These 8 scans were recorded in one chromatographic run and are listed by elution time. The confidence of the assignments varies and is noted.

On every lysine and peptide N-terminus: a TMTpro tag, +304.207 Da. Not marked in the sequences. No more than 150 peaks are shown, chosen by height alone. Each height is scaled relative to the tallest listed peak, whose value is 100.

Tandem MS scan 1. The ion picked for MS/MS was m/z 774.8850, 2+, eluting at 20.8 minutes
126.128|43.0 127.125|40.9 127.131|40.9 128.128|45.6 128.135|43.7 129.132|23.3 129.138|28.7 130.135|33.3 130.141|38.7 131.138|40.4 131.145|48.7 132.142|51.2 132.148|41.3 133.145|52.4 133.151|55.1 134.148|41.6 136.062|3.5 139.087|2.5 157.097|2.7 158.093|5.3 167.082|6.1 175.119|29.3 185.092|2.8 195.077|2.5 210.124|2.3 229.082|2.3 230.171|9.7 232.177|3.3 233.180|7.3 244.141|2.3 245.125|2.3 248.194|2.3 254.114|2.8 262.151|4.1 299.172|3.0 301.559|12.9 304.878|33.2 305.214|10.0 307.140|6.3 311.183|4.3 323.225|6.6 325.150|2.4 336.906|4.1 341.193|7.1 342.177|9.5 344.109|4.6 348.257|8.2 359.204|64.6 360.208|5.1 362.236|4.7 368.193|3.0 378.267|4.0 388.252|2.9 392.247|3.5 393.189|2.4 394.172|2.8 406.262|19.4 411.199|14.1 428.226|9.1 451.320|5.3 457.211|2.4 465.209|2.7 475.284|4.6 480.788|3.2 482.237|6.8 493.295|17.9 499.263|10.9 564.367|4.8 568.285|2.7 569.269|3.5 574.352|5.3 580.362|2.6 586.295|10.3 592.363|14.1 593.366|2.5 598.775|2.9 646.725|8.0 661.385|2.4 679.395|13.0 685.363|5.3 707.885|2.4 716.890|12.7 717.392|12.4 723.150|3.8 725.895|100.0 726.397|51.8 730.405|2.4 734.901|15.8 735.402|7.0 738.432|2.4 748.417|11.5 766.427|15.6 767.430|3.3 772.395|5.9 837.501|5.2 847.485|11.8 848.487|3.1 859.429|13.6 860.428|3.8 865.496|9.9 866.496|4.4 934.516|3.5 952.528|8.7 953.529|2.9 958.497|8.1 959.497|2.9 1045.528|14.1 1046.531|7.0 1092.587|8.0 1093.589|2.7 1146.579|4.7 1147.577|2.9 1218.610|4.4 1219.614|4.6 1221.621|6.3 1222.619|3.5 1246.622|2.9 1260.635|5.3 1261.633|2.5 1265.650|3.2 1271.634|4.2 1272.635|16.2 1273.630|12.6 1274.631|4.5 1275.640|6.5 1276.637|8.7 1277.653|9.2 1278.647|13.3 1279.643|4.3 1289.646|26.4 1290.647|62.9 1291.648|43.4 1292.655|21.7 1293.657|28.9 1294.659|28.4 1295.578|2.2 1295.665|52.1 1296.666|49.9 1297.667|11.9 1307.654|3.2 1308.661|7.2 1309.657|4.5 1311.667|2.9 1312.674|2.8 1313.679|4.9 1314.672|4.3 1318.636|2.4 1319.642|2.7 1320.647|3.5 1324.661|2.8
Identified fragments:
175.119 y1
262.151 y2
359.204 y3
406.262 b1
493.295 b2
592.363 b3
679.395 b4
766.427 b5
865.496 b6
952.528 b7
158.093 y1-NH3
244.141 y2-H2O
245.125 y2-NH3
341.193 y3-H2O
342.177 y3-NH3
428.226 y4-H3PO4
499.263 y5-H3PO4
586.295 y6-H3PO4
685.363 y7-H3PO4
772.395 y8-H3PO4
859.429 y9-H3PO4
958.497 y10-H3PO4
1045.528 y11-H3PO4
475.284 b2-H2O
574.352 b3-H2O
661.385 b4-H2O
748.417 b5-H2O
847.485 b6-H2O
934.516 b7-H2O
1092.587 b9-H3PO4
378.267 a1
564.367 a3
738.432 a5
837.501 a6
725.895 precursor-H3PO4²⁺
157.097 internal PS-CO
167.082 internal PS-H2O
185.092 internal PS
305.214 whole tag
126.128 reporter
127.125 reporter
127.131 reporter
128.128 reporter
128.135 reporter
129.132 reporter
129.138 reporter
130.135 reporter
130.141 reporter
131.138 reporter
131.145 reporter
132.142 reporter
132.148 reporter
133.145 reporter
133.151 reporter
134.148 reporter
360.208 y3 M+1
593.366 b3 M+1
726.397 precursor-H3PO4²⁺ M+1
767.430 b5 M+1
848.487 b6-H2O M+1
860.428 y9-H3PO4 M+1
866.496 b6 M+1
953.529 b7 M+1
959.497 y10-H3PO4 M+1
1046.531 y11-H3PO4 M+1
1093.589 b9-H3PO4 M+1
Candidate peptides:
* TSVSSVSAS(ph)PSR, confident
Modified residues: phosphorylation on S9; Elemental formula: C54[13C]7H107N16[15N]2O26P; Protein's organism: Mus musculus

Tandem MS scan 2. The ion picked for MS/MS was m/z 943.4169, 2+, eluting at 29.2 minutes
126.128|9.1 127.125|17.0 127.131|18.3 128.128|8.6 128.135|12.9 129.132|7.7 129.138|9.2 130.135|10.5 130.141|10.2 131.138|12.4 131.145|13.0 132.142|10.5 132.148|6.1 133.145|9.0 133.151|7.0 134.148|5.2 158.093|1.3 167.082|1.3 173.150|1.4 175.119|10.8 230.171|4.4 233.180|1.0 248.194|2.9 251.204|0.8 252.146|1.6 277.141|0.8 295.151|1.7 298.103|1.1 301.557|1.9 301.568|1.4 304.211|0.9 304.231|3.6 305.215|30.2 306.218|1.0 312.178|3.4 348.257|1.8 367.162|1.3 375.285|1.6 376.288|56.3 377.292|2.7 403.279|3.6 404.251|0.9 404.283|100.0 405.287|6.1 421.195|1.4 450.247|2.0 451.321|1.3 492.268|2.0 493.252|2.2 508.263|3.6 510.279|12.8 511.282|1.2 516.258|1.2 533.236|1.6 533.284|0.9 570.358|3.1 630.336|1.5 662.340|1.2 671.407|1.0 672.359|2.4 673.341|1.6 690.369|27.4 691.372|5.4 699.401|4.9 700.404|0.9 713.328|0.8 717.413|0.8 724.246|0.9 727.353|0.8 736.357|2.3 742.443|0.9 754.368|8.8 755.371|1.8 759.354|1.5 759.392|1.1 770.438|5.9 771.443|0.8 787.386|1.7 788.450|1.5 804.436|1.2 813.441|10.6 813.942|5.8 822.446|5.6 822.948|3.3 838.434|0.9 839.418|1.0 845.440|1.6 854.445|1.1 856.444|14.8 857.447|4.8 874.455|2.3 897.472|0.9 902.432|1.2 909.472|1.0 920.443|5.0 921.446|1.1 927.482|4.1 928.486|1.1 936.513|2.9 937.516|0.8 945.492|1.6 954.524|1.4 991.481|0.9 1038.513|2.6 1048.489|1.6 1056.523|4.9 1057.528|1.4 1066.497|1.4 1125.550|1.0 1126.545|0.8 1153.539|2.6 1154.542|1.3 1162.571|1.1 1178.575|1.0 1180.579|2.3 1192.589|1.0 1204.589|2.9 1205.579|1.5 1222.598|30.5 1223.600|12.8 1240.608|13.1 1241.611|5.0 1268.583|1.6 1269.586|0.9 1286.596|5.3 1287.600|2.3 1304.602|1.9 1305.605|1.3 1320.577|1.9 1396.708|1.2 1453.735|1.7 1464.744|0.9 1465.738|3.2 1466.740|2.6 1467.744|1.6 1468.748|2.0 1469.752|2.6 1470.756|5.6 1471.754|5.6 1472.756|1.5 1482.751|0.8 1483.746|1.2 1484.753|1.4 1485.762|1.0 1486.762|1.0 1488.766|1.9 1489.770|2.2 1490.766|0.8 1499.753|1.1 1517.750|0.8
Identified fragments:
175.119 y1
312.178 y2
510.279 y4
754.368 y6
404.283 b1
158.093 y1-NH3
295.151 y2-NH3
492.268 y4-H2O
493.252 y4-NH3
690.369 y6-CH4SO
736.357 y6-H2O
920.443 y8-H3PO4
991.481 y9-H3PO4
570.358 b3-H3PO4
699.401 b4-H3PO4
770.438 b5-H3PO4
376.288 a1
305.215 whole tag
126.128 reporter
127.125 reporter
127.131 reporter
128.128 reporter
128.135 reporter
129.132 reporter
129.138 reporter
130.135 reporter
130.141 reporter
131.138 reporter
131.145 reporter
132.142 reporter
132.148 reporter
133.145 reporter
133.151 reporter
134.148 reporter
306.218 whole tag M+1
377.292 a1 M+1
405.287 b1 M+1
511.282 y4 M+1
691.372 y6-CH4SO M+1
700.404 b4-H3PO4 M+1
755.371 y6 M+1
771.443 b5-H3PO4 M+1
921.446 y8-H3PO4 M+1
Candidate peptides:
* VPS(ph)EAPS(ph)PM(ox)PTHR, confident
Modified residues: phosphorylation on S3, phosphorylation on S7 and oxidation on M9; Elemental formula: C68[13C]7H123N19[15N]2O29P2S; Protein's organism: Mus musculus

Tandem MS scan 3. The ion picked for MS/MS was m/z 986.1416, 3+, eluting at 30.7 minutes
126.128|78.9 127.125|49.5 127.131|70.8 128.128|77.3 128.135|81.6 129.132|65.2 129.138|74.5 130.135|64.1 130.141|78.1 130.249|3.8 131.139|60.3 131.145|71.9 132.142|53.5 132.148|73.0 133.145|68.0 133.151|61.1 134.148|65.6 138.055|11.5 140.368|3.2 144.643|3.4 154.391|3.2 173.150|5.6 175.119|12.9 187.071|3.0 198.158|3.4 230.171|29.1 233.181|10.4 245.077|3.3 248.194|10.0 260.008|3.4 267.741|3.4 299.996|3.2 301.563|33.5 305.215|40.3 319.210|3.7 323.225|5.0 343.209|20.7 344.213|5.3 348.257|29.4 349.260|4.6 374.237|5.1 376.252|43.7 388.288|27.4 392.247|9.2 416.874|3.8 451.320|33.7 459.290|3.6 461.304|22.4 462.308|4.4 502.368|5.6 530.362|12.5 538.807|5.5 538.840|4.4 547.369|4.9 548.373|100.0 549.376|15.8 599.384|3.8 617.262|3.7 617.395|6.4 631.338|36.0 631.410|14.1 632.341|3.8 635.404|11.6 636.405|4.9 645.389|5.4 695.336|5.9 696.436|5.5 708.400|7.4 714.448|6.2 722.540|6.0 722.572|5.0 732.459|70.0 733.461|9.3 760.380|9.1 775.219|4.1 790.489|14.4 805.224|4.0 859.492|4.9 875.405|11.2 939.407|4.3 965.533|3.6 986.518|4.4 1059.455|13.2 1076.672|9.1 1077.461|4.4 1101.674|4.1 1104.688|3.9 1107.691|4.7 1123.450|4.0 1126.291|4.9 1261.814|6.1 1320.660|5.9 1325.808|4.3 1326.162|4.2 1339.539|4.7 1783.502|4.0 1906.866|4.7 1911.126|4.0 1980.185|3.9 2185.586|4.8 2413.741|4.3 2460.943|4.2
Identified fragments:
451.320 y1
548.373 y2
635.404 y3
732.459 y4
1261.814 y6
631.410 y6²⁺
376.252 b1
695.336 b4
939.407 b6
530.362 y2-H2O
617.395 y3-H2O
714.448 y4-H2O
859.492 y12-H3PO4²⁺
459.290 b2-CH4SO
631.338 b4-CH4SO
760.380 b5-CH4SO
875.405 b6-CH4SO
1077.461 b8-CH4SO
1123.450 b8-H2O
1339.539 b10-H2O
348.257 a1
305.215 whole tag
126.128 reporter
127.125 reporter
127.131 reporter
128.128 reporter
128.135 reporter
129.132 reporter
129.138 reporter
130.135 reporter
130.141 reporter
131.139 reporter
131.145 reporter
132.142 reporter
132.148 reporter
133.145 reporter
133.151 reporter
134.148 reporter
349.260 a1 M+1
549.376 y2 M+1
632.341 b4-CH4SO M+1
636.405 y3 M+1
733.461 y4 M+1
Candidate peptides:
* AM(ox)GDEDSDESGGGS(ph)PKPSPK, possible
* AM(ox)GDEDSDES(ph)GGGSPKPSPK, unlikely
* AM(ox)GDEDS(ph)DESGGGSPKPSPK, unlikely
These differ only in where the modification sits.
Protein's organism: Mus musculus

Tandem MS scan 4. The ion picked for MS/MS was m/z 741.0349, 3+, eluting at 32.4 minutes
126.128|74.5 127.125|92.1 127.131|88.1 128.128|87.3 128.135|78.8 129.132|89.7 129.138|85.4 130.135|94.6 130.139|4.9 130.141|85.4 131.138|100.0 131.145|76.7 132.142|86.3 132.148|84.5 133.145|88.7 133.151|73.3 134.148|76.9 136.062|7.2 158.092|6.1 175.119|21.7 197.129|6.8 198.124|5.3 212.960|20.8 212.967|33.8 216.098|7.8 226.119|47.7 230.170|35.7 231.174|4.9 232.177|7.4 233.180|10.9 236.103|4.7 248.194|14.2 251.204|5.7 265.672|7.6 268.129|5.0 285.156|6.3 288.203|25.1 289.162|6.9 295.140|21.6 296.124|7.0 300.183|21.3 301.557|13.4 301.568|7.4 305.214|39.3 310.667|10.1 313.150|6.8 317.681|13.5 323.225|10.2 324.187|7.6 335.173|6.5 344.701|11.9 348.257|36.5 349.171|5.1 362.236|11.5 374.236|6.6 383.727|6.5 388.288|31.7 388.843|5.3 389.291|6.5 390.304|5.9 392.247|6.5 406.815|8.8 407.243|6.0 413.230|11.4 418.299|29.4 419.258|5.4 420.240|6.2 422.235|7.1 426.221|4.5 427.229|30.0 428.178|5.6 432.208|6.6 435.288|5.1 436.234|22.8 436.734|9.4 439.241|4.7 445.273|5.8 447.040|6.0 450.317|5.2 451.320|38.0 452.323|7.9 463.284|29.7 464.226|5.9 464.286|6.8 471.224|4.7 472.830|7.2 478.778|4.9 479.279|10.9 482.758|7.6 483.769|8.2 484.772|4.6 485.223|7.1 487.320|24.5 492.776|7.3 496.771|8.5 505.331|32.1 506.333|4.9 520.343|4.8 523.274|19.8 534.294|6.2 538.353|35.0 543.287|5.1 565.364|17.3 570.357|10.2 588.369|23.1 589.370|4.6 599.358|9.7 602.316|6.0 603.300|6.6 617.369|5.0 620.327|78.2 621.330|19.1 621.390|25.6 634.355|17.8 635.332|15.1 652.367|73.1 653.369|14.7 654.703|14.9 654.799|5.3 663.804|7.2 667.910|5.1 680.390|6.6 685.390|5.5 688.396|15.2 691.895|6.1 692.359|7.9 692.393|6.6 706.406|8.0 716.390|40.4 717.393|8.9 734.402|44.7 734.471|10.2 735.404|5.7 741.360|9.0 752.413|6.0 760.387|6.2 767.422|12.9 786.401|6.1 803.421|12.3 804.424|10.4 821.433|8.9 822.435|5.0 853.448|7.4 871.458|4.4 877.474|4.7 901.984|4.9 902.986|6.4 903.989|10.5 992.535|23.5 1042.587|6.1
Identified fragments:
175.119 y1
289.162 y2
426.221 y3
523.274 y4
620.327 y5
310.667 y5²⁺
418.299 b1
505.331 b2
652.367 b3
877.474 b5
158.092 y1-NH3
603.300 y5-NH3
663.804 y12-H2O²⁺
487.320 b2-H2O
588.369 b3-CH4SO
634.355 b3-H2O
1042.587 b8-CH4SO
390.304 a1
285.156 internal AVN
295.140 internal PQS-H2O
313.150 internal PQS
305.214 whole tag
126.128 reporter
127.125 reporter
127.131 reporter
128.128 reporter
128.135 reporter
129.132 reporter
129.138 reporter
130.135 reporter
130.139 reporter
130.141 reporter
131.138 reporter
131.145 reporter
132.142 reporter
132.148 reporter
133.145 reporter
133.151 reporter
134.148 reporter
506.333 b2 M+1
589.370 b3-CH4SO M+1
621.330 y5 M+1
653.369 b3 M+1
Candidate peptides:
* LSM(ox)PQSAAVNTT(ph)PPHNR, likely
* LSM(ox)PQSAAVNT(ph)TPPHNR, unlikely
* LSM(ox)PQS(ph)AAVNTTPPHNR, unlikely
These differ only in where the modification sits.
Protein's organism: Mus musculus

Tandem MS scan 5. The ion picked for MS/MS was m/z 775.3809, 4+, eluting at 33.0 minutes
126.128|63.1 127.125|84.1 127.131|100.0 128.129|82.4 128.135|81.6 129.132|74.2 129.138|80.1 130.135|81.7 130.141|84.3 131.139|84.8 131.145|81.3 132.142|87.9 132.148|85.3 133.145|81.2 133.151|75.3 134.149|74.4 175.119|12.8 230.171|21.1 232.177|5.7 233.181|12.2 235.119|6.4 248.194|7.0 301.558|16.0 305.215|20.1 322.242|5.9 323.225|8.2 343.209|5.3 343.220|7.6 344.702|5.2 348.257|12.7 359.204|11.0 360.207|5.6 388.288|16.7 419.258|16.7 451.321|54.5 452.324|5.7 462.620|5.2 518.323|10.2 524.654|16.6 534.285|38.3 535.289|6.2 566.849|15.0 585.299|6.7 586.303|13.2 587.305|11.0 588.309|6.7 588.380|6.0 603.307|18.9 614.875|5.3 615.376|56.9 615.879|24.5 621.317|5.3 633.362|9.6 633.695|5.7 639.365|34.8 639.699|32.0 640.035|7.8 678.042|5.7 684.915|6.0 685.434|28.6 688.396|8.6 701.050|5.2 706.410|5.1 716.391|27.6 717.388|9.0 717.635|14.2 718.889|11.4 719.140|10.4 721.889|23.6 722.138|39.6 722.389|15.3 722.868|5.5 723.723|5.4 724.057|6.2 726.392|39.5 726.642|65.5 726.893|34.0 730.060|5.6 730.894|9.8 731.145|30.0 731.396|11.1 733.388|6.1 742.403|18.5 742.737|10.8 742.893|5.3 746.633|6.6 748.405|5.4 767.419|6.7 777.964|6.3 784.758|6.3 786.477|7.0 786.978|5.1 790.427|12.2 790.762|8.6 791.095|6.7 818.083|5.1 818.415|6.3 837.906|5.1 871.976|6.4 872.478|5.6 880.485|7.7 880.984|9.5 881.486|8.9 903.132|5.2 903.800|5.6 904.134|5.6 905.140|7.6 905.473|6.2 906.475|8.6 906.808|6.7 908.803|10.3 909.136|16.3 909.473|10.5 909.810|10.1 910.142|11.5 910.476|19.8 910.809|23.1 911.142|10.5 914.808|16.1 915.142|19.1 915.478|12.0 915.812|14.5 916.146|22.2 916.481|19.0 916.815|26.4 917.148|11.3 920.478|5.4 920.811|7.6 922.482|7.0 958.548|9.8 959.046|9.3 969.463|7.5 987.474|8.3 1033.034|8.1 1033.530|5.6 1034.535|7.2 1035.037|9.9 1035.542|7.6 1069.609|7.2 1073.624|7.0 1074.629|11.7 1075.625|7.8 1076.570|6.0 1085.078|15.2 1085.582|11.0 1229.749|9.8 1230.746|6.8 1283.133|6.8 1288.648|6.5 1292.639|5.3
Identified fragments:
451.321 y1
588.380 y2
685.434 y3
343.220 y3²⁺
518.323 y6²⁺
566.849 y7²⁺
1229.749 y8
615.376 y8²⁺
462.620 y9³⁺
786.477 y11²⁺
524.654 y11³⁺
958.548 y14²⁺
639.365 y14³⁺
419.258 b1
534.285 b2
621.317 b3
684.915 y9-NH3²⁺
777.964 y11-NH3²⁺
603.307 b3-H2O
716.391 b4-H2O
343.209 internal SVR
305.215 whole tag
126.128 reporter
127.125 reporter
127.131 reporter
128.129 reporter
128.135 reporter
129.132 reporter
129.138 reporter
130.135 reporter
130.141 reporter
131.139 reporter
131.145 reporter
132.142 reporter
132.148 reporter
133.145 reporter
133.151 reporter
134.149 reporter
452.324 y1 M+1
535.289 b2 M+1
615.879 y8²⁺ M+1
639.699 y14³⁺ M+1
640.035 y14³⁺ M+2
717.388 b4-H2O M+1
786.978 y11²⁺ M+1
959.046 y14²⁺ M+1
1230.746 y8 M+1
Candidate peptides:
* NDSLS(ph)S(ph)DQSESVRPPPPRPHK, possible
* NDSLSS(ph)DQS(ph)ESVRPPPPRPHK, unlikely
* NDSLS(ph)SDQS(ph)ESVRPPPPRPHK, unlikely
* NDS(ph)LSS(ph)DQSESVRPPPPRPHK, unlikely
These differ only in where the modification sits.
Protein's organism: Mus musculus

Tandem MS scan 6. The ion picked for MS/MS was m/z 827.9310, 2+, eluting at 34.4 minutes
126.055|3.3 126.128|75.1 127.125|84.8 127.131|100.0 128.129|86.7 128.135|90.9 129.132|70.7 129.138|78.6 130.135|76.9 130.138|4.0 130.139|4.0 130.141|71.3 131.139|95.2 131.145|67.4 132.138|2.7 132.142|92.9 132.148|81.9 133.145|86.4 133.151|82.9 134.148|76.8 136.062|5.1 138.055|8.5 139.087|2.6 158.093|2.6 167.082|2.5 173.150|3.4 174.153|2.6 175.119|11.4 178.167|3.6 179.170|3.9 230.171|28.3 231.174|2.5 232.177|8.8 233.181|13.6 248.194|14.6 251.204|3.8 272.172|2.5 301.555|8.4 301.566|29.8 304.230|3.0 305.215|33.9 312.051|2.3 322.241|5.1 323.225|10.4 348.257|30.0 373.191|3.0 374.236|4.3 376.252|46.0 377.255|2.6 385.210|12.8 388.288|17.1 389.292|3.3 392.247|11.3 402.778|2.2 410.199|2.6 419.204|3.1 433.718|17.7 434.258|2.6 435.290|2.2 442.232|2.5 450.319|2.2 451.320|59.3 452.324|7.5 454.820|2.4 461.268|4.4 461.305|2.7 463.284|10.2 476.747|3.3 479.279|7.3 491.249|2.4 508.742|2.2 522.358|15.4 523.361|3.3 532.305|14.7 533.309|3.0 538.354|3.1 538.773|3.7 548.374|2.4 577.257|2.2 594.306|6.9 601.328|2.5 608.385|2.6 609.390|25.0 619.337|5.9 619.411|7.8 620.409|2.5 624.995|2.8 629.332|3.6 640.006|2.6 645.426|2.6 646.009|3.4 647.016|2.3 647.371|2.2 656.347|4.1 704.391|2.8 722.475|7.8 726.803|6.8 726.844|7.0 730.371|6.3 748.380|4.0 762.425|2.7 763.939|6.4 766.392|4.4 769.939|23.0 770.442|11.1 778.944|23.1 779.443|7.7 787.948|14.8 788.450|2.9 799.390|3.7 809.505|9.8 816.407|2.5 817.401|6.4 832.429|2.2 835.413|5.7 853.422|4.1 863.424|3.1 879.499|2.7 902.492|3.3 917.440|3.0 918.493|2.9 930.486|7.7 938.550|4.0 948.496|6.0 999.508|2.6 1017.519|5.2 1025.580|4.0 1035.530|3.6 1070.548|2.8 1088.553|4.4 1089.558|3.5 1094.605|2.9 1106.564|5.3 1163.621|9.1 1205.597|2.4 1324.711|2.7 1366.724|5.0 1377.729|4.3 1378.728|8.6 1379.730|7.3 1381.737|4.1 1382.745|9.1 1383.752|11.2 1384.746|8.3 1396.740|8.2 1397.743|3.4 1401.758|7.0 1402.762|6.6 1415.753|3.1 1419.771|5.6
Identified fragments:
451.320 y1
522.358 y2
609.390 y3
722.475 y4
809.505 y5
938.550 y6
1025.580 y7
376.252 b1
463.284 b2
461.268 y6-NH3²⁺
1094.605 y8-H3PO4
532.305 b3-H3PO4
619.337 b4-H3PO4
748.380 b5-H3PO4
835.413 b6-H3PO4
948.496 b7-H3PO4
1035.530 b8-H3PO4
1106.564 b9-H3PO4
348.257 a1
435.290 a2
778.944 precursor-H3PO4²⁺
305.215 whole tag
126.128 reporter
127.125 reporter
127.131 reporter
128.129 reporter
128.135 reporter
129.132 reporter
129.138 reporter
130.135 reporter
130.138 reporter
130.139 reporter
130.141 reporter
131.139 reporter
131.145 reporter
132.138 reporter
132.142 reporter
132.148 reporter
133.145 reporter
133.151 reporter
134.148 reporter
377.255 b1 M+1
452.324 y1 M+1
523.361 y2 M+1
533.309 b3-H3PO4 M+1
779.443 precursor-H3PO4²⁺ M+1
Candidate peptides:
* ASS(ph)SESLSAK, probable
Modified residues: phosphorylation on S3; Elemental formula: C54[13C]14H118N13[15N]4O27P; Protein's organism: Mus musculus

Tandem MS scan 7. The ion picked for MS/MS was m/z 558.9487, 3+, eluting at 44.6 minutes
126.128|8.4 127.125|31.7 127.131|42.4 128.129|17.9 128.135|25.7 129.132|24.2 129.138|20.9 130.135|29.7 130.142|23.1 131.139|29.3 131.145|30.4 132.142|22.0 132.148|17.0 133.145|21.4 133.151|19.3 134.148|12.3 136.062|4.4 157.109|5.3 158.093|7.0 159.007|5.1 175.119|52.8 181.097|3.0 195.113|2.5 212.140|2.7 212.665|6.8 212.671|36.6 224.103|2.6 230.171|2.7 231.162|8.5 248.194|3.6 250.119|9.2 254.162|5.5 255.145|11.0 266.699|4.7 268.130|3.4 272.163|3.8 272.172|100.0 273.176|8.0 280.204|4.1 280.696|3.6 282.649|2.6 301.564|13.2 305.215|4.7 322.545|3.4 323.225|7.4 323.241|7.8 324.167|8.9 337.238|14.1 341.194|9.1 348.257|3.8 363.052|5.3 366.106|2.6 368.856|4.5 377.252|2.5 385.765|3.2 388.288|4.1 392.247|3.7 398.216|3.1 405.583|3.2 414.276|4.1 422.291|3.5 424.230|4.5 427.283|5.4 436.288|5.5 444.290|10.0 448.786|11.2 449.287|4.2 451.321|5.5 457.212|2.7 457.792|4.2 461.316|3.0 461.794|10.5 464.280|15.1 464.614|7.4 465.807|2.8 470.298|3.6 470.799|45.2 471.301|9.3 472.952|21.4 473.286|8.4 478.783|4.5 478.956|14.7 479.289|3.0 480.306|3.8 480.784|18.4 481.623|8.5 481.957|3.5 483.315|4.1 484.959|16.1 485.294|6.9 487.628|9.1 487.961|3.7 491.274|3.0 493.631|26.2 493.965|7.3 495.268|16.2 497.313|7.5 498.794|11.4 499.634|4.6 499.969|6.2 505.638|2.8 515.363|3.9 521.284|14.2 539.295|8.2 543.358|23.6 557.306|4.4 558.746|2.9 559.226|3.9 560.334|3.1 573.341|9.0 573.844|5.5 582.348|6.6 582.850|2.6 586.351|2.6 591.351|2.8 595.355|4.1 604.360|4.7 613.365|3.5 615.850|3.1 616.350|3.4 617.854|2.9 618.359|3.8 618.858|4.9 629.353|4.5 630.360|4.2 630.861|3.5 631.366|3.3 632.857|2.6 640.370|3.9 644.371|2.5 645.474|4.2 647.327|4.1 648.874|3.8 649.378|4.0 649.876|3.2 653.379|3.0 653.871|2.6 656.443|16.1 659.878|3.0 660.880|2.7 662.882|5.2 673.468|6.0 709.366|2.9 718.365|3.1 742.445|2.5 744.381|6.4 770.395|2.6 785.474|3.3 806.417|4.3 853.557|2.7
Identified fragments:
175.119 y1
272.172 y2
461.316 b1
231.162 b1²⁺
280.696 b2²⁺
673.468 b3
337.238 b3²⁺
385.765 b4²⁺
436.288 b5²⁺
157.109 y1-H2O
158.093 y1-NH3
254.162 y2-H2O
255.145 y2-NH3
341.194 y3-H3PO4
539.295 y5-H3PO4
543.358 b2-NH3
656.443 b3-NH3
377.252 b4-NH3²⁺
853.557 b5-H2O
427.283 b5-H2O²⁺
470.799 b6-H3PO4²⁺
645.474 a3
366.106 internal PTS(ph)
305.215 whole tag
126.128 reporter
127.125 reporter
127.131 reporter
128.129 reporter
128.135 reporter
129.132 reporter
129.138 reporter
130.135 reporter
130.142 reporter
131.139 reporter
131.145 reporter
132.142 reporter
132.148 reporter
133.145 reporter
133.151 reporter
134.148 reporter
273.176 y2 M+1
471.301 b6-H3PO4²⁺ M+1
Candidate peptides:
* RVLPTS(ph)PTS(ph)PR, likely
* RVLPT(ph)SPTS(ph)PR, unlikely
These differ only in where the modification sits.
Protein's organism: Mus musculus

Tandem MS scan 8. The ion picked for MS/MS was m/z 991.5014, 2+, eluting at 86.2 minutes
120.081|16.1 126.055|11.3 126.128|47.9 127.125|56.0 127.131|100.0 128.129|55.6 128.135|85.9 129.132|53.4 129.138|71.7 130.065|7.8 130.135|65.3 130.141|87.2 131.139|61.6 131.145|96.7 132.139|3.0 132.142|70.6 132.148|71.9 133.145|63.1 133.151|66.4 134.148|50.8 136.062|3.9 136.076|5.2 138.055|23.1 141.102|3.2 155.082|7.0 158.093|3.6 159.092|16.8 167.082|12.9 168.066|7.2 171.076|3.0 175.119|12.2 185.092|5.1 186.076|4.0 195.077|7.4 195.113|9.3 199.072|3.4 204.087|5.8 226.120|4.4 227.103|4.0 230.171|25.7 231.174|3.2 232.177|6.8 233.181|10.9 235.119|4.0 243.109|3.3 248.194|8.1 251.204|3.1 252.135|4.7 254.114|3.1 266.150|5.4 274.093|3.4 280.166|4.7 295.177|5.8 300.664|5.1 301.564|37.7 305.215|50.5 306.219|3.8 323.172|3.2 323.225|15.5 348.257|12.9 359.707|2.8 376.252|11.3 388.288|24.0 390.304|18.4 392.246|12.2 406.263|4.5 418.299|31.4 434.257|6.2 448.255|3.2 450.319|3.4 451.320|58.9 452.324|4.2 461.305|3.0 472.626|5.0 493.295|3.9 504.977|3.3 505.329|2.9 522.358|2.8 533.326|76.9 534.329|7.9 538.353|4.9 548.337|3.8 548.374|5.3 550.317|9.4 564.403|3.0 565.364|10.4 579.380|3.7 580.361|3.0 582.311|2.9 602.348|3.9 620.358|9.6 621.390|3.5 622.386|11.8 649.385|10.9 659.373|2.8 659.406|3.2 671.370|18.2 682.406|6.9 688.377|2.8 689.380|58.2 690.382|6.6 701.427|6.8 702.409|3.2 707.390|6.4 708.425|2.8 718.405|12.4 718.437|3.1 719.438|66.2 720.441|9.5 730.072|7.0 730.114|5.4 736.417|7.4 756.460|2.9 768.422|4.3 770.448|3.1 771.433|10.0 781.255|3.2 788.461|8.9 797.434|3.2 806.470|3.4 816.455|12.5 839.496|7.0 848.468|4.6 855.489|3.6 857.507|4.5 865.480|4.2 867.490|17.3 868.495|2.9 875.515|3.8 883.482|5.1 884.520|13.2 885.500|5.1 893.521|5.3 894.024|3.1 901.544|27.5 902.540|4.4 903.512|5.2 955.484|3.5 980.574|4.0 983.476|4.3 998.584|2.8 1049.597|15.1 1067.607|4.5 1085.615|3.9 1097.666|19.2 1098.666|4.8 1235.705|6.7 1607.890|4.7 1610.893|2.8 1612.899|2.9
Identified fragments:
451.320 y1
565.364 y2
622.386 y3
719.438 y4
418.299 b1
533.326 b2
620.358 b3
983.476 b6
548.337 y2-NH3
701.427 y4-H2O
702.409 y4-NH3
788.461 y5-H3PO4
901.544 y6-H3PO4
1097.666 y8-H3PO4
602.348 b3-H2O
689.380 b4-H3PO4
885.500 b6-H3PO4
998.584 b7-H3PO4
390.304 a1
505.329 a2
955.484 a6
305.215 whole tag
126.128 reporter
127.125 reporter
127.131 reporter
128.129 reporter
128.135 reporter
129.132 reporter
129.138 reporter
130.135 reporter
130.141 reporter
131.139 reporter
131.145 reporter
132.139 reporter
132.142 reporter
132.148 reporter
133.145 reporter
133.151 reporter
134.148 reporter
306.219 whole tag M+1
452.324 y1 M+1
534.329 b2 M+1
690.382 b4-H3PO4 M+1
720.441 y4 M+1
902.540 y6-H3PO4 M+1
1098.666 y8-H3PO4 M+1
Candidate peptides:
* LDSS(ph)PVLS(ph)PGNK, confident
Modified residues: phosphorylation on S4 and phosphorylation on S8; Elemental formula: C68[13C]14H140N16[15N]4O31P2; Protein's organism: Mus musculus

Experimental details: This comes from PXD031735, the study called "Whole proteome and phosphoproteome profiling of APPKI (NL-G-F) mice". organism=Mus musculus. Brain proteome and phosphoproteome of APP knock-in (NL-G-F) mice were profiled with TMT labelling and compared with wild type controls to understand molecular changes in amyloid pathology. Sample conditions: material: brain. Proteins were digested with trypsin. Fragmentation: HCD; instrument: Q Exactive HF.